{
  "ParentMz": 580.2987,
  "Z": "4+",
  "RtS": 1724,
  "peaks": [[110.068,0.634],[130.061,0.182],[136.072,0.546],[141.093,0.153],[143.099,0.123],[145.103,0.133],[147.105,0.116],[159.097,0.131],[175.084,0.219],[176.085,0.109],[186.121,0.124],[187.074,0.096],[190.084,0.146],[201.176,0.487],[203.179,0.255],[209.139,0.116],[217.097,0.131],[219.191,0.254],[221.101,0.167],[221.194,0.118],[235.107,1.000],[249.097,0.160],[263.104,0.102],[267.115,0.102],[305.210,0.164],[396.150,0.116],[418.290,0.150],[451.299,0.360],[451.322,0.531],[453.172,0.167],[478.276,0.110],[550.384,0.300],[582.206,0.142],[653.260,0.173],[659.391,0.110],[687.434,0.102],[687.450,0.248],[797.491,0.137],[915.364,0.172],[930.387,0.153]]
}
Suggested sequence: DFGEEHEAYNVVLQHVK[iTRAQ8plex], high, 85% / something else, very low, 15%
Elemental formula: C97[13C]7H156N27[15N]O32
Monoisotopic mass: 2317.1646 Da
Cleavages seen: 3 of 16
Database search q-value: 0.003
Order taken from the database: D1-F2, G3-Q14, H15-V16
Assignments: 235.107 a(2), 263.104 b(2), 451.322 y(1), 687.450 y(3)

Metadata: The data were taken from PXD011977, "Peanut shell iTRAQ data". Taxonomy: Arachis hypogaea. Sample details: run type: fraction series; material: shell; extract: high-pH reversed-phase peptide fraction; itraq channels: mixed treatment conditions. Digestion protease: trypsin. Instrument used: TripleTOF 5600.